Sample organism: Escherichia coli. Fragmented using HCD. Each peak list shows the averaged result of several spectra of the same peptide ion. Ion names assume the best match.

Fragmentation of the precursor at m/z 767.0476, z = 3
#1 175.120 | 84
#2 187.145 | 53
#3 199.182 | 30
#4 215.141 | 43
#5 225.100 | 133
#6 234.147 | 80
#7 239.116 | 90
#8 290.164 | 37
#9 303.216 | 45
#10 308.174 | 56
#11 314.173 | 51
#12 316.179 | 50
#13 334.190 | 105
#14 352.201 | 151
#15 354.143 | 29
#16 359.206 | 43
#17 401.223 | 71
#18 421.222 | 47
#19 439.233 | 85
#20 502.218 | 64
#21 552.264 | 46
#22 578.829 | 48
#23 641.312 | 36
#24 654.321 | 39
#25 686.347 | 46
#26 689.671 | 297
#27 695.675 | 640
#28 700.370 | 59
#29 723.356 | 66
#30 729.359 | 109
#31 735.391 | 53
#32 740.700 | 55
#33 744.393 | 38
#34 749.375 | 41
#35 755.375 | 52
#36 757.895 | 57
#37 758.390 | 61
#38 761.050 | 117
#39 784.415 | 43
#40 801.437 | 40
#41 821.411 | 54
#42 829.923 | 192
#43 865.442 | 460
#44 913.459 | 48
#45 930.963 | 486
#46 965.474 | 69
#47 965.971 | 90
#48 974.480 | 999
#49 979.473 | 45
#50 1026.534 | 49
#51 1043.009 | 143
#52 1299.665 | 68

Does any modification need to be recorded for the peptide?
None.

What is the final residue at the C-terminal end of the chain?
That is arginine (R).

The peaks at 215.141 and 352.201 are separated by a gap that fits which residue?
They sit 137.060 apart, and that matches histidine (H) (residue mass 137.059).

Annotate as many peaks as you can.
{"y1": 175.120, "a2": 187.145, "b2": 215.141, "int(HS)": 225.100, "int(TH)": 239.116, "b3-H2O": 334.190, "b3": 352.201, "y3": 359.206, "y7²⁺": 401.223, "b4-H2O": 421.222, "b4": 439.233, "b5-H2O": 552.264, "y10²⁺": 578.829, "b6": 641.312, "y18³⁺": 695.675, "y12²⁺": 700.370, "y19³⁺": 729.359, "precursor-H2O³⁺": 761.050, "y7-NH3": 784.415, "y7": 801.437, "y14-NH3²⁺": 821.411, "y14²⁺": 829.923, "y15²⁺": 865.442, "y8-NH3": 913.459, "y16²⁺": 930.963, "y17-H2O²⁺": 965.474, "y17-NH3²⁺": 965.971, "y17²⁺": 974.480, "y9-NH3": 1026.534, "y18²⁺": 1043.009}

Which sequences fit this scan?
LTHSMAQMNEIIEGTRQPSR
Assignment confidence: near certain